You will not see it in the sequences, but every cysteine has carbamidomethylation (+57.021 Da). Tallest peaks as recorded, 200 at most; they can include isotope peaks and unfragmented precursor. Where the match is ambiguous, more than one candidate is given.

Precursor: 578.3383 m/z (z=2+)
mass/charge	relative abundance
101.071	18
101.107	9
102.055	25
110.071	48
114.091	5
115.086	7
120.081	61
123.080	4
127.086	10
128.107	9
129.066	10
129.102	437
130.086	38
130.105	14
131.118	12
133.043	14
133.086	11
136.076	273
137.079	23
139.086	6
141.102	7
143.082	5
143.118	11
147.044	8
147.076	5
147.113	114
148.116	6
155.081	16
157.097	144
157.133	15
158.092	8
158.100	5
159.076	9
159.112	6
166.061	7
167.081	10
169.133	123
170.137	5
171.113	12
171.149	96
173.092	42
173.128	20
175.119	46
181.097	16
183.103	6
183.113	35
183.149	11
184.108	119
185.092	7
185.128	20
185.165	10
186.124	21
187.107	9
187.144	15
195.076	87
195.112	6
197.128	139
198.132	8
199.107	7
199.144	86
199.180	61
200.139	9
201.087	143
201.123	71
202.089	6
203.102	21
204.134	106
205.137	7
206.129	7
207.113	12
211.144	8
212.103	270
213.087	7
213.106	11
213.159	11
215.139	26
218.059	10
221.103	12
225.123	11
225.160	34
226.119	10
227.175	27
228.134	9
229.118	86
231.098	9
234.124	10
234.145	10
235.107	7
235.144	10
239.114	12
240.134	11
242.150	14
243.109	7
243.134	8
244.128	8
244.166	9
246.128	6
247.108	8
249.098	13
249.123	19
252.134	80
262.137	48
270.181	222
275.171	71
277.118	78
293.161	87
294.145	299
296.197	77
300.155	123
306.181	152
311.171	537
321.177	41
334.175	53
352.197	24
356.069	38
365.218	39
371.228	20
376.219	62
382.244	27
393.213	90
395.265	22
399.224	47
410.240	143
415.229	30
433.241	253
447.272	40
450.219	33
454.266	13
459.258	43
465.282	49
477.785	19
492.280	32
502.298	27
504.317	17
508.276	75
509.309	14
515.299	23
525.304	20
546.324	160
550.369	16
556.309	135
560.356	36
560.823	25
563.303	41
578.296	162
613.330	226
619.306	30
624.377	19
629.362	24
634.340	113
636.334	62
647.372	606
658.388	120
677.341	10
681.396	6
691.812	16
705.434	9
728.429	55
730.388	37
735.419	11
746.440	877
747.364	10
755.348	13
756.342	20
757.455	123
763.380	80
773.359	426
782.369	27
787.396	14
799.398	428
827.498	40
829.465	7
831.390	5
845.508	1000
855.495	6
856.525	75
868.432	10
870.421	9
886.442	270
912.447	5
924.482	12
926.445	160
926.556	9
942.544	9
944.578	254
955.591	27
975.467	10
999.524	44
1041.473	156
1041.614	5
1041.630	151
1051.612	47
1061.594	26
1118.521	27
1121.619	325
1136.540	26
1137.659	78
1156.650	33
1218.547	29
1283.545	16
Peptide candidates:
  NPVVVTIGTAGK: 99%
Mods: none | Explained intensity: 52% | Backbone bonds with an ion: 11 of 11 | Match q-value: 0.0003 | Measured neutral mass: 1154.662 Da | Stretches of unproven order: none
Fragment matches: 101.071: AG-CO internal, 101.107: imm K, 129.066: AG internal, 129.102: y1-H2O+, 130.086: y1-NH3+, 130.105: y1-H2O+ isotope, 143.118: IG-CO internal, 147.113: y1+, 148.116: y1+ isotope, 155.081: TA-H2O internal, 159.076: GT internal, 169.133: PV-CO internal, 170.137: PV-CO internal isotope, 171.113: IG internal, 171.149: VV-CO internal, 173.092: TA internal, 173.128: VT-CO internal, 183.113: VT-H2O internal, 184.108: a2+, 186.124: y2-H2O+, 187.107: y2-NH3+, 187.144: TI-CO internal, 195.076: b2-NH3+, 197.128: PV internal, 198.132: PV internal isotope, 199.144: VV internal, 201.123: VT internal, 204.134: y2+, 205.137: y2+ isotope, 212.103: b2+, 213.106: b2+ isotope, 215.139: TI internal, 275.171: y3+, 293.161: b3-H2O+, 294.145: b3-NH3+, 296.197: PVV internal, 311.171: b3+, 371.228: VTIG internal, 376.219: y4+, 382.244: a4+, 393.213: b4-NH3+, 395.265: PVVV internal, 410.240: b4+, 415.229: y5-H2O+, 433.241: y5+, 492.280: b5-NH3+, 509.309: b5+, 546.324: y6+, 629.362: y7-H2O+, 647.372: y7+, 705.434: b7-H2O+, 728.429: y8-H2O+, 746.440: y8+, 827.498: y9-H2O+, 845.508: y9+, 944.578: y10+, 1041.630: y11+

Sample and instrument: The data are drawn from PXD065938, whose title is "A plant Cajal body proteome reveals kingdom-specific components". Source organism: Nicotiana benthamiana. Sample conditions: material: leaf nuclear fractions and isolated Cajal bodies; extract: fluorescence-activated sorted nuclei and particles, crosslink reversed; method: label-free, Orbitrap Exploris 480, top20 HCD; pooled peak list. Proteins were proteolysed with trypsin. These are deconvoluted peaks, so an ion of higher charge, the precursor included, can appear at its 1+ m/z.